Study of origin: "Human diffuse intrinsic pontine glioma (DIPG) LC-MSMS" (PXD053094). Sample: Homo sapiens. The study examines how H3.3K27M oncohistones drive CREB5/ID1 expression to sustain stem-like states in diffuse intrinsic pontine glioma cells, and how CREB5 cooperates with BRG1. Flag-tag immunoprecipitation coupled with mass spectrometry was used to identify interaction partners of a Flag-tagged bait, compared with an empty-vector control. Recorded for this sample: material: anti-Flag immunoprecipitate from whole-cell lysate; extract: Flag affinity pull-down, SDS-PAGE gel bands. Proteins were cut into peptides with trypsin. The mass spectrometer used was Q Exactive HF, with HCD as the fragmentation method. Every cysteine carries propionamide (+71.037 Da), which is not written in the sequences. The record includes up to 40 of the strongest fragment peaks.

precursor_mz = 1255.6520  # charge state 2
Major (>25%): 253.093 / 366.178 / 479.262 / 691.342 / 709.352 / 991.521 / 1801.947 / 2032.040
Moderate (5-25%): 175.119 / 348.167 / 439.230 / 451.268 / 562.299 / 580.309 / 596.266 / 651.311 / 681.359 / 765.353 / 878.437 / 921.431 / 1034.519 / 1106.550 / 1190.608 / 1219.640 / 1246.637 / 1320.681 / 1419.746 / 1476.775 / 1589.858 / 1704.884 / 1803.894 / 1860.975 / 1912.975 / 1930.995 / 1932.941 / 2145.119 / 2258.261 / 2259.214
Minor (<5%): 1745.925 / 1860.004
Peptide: HDLLTEPDLGVTIDLINPDTYR
Match confidence: almost certain, 99%
Error: +7.7 ppm
Cleavages seen: 18 of 21
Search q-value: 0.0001
Source protein: RNA polymerase II-associated factor 1 homolog (PAF1, Q8N7H5)
Location: 72-93
Precursor neutral mass: 2509.289 Da
Residues the ladder does not order: H1-D2, P18-D19, T20-Y21
Assignments: y1 at 175.12, b2 at 253.09, b3-H2O at 348.17, b3 at 366.18, y3 at 439.23, a4 at 451.27, b4 at 479.26, b5-H2O at 562.30, b5 at 580.31, y5 at 651.31, a6 at 681.36, b6-H2O at 691.34, b6 at 709.35, y6 at 765.35, y7 at 878.44, b8 at 921.43, y8 at 991.52, b9 at 1034.52, y9 at 1106.55, b11 at 1190.61, y10 at 1219.64, precursor-H2O^2 at 1246.64, y11 at 1320.68, y12 at 1419.75, y13 at 1476.78, y14 at 1589.86, y15 at 1704.88, b16 at 1745.93, y16 at 1801.95, y17-H2O at 1912.98, y17 at 1931.00, y18 at 2032.04, y19 at 2145.12